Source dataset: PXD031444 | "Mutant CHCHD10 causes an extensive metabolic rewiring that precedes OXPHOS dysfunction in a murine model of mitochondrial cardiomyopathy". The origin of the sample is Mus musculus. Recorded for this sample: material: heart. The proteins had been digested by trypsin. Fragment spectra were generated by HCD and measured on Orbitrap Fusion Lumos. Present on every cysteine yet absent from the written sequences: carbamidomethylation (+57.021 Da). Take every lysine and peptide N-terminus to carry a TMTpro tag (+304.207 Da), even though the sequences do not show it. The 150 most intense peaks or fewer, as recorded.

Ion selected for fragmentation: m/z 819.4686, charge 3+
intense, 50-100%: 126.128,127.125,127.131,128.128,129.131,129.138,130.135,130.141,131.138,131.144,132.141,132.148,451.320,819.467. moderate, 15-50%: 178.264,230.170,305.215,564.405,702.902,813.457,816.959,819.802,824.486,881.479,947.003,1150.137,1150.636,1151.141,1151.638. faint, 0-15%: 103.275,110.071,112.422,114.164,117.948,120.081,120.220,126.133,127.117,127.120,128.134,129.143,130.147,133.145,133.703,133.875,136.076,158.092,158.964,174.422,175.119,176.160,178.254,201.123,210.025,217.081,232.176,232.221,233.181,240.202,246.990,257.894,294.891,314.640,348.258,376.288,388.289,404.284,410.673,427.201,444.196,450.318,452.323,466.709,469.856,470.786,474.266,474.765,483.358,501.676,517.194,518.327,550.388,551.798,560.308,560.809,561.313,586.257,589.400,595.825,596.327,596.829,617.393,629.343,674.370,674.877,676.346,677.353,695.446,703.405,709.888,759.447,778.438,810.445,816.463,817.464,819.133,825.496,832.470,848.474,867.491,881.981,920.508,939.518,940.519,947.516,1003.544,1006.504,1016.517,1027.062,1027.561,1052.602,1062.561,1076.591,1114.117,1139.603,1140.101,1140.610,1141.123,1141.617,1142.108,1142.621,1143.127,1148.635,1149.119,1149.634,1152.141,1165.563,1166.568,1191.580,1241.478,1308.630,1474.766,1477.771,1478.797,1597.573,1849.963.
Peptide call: VNVKN(-nh3)EEIDEMIK
Match probability: 0.70
Observed mass: 2455.384 Da
Fragment matches:
reporter	126.13
reporter	126.13
reporter	127.12
reporter	127.13
reporter	127.13
reporter	128.13
reporter	128.13
reporter	129.13
reporter	129.14
reporter	129.14
reporter	130.14
reporter	130.14
reporter	130.15
reporter	131.14
reporter	131.14
reporter	132.14
reporter	132.15
reporter	133.15
tag ion	305.22
a1	376.29
b1	404.28
y1	451.32
y1 isotope	452.32
b2	518.33
y2	564.41
a3	589.40
b3	617.39
y3	695.45
b7^2+	702.90
b7^2+ isotope	703.41
b8^2+	759.45
precursor-H2O^3+	813.46
b9^2+	816.96
b9^2+ isotope	817.46
precursor^3+	819.47
precursor^3+ isotope	819.80
y4	824.49
y4 isotope	825.50
b10^2+	881.48
b10^2+ isotope	881.98
y10^2+	920.51
y5	939.52
y5 isotope	940.52
b11^2+	947.00
b12^2+	1003.54
y12^2+	1027.06
y12^2+ isotope	1027.56
y6	1052.60